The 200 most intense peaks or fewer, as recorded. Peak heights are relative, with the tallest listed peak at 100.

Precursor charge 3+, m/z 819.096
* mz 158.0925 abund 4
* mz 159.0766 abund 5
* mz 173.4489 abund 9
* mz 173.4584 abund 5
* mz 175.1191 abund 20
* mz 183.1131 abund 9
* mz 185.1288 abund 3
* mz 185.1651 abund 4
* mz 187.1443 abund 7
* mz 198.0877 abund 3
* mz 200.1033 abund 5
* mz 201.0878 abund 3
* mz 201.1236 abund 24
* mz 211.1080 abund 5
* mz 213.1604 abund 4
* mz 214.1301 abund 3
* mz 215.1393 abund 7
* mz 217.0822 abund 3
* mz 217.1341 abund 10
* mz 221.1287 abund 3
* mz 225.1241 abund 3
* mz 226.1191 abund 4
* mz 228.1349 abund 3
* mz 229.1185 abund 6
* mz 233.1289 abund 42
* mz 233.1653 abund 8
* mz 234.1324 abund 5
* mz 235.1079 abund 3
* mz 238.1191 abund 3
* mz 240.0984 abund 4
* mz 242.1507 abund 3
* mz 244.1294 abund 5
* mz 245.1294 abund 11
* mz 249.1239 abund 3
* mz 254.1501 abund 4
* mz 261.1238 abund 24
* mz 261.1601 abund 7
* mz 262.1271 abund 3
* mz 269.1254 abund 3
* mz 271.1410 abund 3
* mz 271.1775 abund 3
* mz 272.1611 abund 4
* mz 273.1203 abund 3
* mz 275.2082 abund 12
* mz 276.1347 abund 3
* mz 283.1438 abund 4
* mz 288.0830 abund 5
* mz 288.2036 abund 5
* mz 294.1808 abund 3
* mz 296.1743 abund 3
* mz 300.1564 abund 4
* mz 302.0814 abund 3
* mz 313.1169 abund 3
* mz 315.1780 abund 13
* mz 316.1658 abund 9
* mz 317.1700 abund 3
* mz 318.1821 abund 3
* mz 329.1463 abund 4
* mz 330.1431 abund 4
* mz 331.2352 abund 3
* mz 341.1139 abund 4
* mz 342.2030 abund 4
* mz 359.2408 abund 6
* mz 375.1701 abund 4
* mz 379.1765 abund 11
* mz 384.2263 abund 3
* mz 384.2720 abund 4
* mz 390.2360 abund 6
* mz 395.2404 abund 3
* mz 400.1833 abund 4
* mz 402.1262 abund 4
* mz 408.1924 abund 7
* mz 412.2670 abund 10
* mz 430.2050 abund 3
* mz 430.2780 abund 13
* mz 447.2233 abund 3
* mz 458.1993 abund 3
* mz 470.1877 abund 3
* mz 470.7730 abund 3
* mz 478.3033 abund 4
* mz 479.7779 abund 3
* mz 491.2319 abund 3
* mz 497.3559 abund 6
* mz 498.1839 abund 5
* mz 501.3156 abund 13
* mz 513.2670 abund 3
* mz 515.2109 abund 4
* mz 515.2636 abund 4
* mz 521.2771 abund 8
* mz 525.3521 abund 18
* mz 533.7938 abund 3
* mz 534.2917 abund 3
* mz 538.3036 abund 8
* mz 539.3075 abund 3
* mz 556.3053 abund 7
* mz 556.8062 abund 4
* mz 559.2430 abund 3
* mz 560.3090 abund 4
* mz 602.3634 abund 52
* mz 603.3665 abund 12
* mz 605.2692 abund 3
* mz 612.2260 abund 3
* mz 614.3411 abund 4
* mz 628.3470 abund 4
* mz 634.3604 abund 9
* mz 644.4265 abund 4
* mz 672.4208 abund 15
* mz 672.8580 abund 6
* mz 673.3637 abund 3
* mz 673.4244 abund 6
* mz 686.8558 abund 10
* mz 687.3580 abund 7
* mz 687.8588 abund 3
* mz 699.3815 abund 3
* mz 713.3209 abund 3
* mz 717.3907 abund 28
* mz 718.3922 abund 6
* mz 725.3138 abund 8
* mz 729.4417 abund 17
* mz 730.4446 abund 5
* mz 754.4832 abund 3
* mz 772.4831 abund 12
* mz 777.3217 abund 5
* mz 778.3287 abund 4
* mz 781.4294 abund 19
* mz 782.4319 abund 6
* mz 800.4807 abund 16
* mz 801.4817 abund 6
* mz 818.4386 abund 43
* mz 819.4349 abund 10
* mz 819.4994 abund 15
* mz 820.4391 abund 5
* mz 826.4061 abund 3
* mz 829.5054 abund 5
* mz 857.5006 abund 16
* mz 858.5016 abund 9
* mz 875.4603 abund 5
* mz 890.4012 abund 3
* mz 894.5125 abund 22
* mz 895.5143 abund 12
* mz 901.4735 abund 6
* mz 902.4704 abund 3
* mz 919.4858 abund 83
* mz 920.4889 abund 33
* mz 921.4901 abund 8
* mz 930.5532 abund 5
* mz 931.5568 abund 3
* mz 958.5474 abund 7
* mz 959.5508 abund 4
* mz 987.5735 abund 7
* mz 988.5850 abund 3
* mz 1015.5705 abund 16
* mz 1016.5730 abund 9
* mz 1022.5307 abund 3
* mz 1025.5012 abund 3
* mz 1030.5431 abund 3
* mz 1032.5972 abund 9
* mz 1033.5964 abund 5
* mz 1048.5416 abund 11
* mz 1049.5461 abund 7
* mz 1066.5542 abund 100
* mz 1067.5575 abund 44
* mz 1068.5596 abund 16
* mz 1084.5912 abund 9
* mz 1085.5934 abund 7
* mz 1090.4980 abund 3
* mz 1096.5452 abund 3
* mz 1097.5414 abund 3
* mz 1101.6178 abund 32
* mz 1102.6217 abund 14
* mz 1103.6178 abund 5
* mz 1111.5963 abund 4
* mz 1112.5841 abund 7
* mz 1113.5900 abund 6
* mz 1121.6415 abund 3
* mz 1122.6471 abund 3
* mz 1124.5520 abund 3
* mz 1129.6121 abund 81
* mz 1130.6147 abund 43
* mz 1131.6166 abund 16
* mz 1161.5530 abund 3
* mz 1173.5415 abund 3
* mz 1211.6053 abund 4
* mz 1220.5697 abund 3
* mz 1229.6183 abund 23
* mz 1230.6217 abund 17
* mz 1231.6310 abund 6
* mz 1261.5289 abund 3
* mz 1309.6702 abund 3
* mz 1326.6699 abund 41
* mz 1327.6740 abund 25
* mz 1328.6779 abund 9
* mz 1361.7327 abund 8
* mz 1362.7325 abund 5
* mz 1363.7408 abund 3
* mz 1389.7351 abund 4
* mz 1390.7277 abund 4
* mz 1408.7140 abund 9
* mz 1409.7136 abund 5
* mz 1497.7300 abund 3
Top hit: GRVVIFGAGTGNPYFTTDTAAALR
Reliability: 99%
Molecular formula: C110H171N31O33
Theoretical neutral mass: 2454.2656 Da
Intensity explained: 68%
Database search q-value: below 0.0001
From protein: Uridylate kinase (pyrH, Q8R6G5)
Protein positions: 126-149
Neutral mass: 2454.266 Da
Fragment matches: 158.0925 -> y1-NH3, 159.0766 -> internal-GT, 175.1191 -> y1, 185.1288 -> internal-AL, 185.1651 -> internal-VI-CO, 213.1604 -> internal-VI, 214.1301 -> b2, 217.0822 -> internal-TD, 221.1287 -> internal-FT-CO, 226.1191 -> internal-TAA-H2O, 233.1289 -> internal-PY-CO, 233.1653 -> internal-IF-CO, 234.1324 -> internal-PY-CO 13C, 244.1294 -> internal-TAA, 249.1239 -> internal-FT, 261.1238 -> internal-PY, 261.1601 -> internal-IF, 262.1271 -> internal-PY 13C, 269.1254 -> internal-GNP, 271.1775 -> y2-NH3, 273.1203 -> internal-TGN, 276.1347 -> internal-FGA, 288.2036 -> y2, 296.1743 -> b3-NH3, 318.1821 -> internal-IFG, 330.1431 -> internal-GTGN, 359.2408 -> y3, 375.1701 -> internal-NPY, 384.2720 -> a4, 395.2404 -> b4-NH3, 408.1924 -> internal-PYF, 412.2670 -> b4, 430.2780 -> y4, 470.7730 -> b10-H2O²⁺, 479.7779 -> b10²⁺, 497.3559 -> a5, 501.3156 -> y5, 525.3521 -> b5, 556.3053 -> b12-H2O²⁺, 556.8062 -> b12-H2O²⁺ 13C, 602.3634 -> y6, 603.3665 -> y6 13C, 644.4265 -> a6, 672.4208 -> b6, 673.4244 -> b6 13C, 686.8558 -> b14-NH3²⁺, 687.3580 -> b14-NH3²⁺ 13C, 687.8588 -> b14-NH3²⁺ 13C2, 699.3815 -> y7-H2O, 717.3907 -> y7, 718.3922 -> y7 13C, 725.3138 -> internal-PYFTTD, 729.4417 -> b7, 730.4446 -> b7 13C, 772.4831 -> a8, 800.4807 -> b8, 801.4817 -> b8 13C, 829.5054 -> a9, 857.5006 -> b9, 858.5016 -> b9 13C, 901.4735 -> y9-H2O, 902.4704 -> y9-H2O 13C, 919.4858 -> y9, 920.4889 -> y9 13C, 921.4901 -> y9 13C2, 930.5532 -> a10, 931.5568 -> a10 13C, 958.5474 -> b10, 959.5508 -> b10 13C, 987.5735 -> a11, 988.5850 -> a11 13C, 1015.5705 -> b11, 1016.5730 -> b11 13C, 1048.5416 -> y10-H2O, 1049.5461 -> y10-H2O 13C, 1066.5542 -> y10, 1067.5575 -> y10 13C, 1068.5596 -> y10 13C2, 1101.6178 -> a12, 1102.6217 -> a12 13C, 1103.6178 -> a12 13C2, 1111.5963 -> b12-H2O, 1112.5841 -> b12-NH3, 1113.5900 -> b12-NH3 13C, 1129.6121 -> b12, 1130.6147 -> b12 13C, 1131.6166 -> b12 13C2, 1211.6053 -> y11-H2O, 1229.6183 -> y11, 1230.6217 -> y11 13C, 1231.6310 -> y11 13C2, 1326.6699 -> y12, 1327.6740 -> y12 13C, 1328.6779 -> y12 13C2, 1361.7327 -> a14, 1362.7325 -> a14 13C, 1363.7408 -> a14 13C2, 1389.7351 -> b14, 1390.7277 -> b14 13C, 1497.7300 -> y14

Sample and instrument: The sample originates from Fusobacterium nucleatum subsp. nucleatum ATCC 23726. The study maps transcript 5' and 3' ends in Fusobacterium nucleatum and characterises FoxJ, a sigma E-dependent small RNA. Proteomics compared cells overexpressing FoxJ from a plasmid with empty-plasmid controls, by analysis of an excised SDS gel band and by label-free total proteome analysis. Conditions of this sample: strain: ATCC 23726; material: cells; genome: NZ_CP028109.1. For digestion, trypsin was used. Fragmentation was carried out by HCD, with Orbitrap Fusion as the instrument.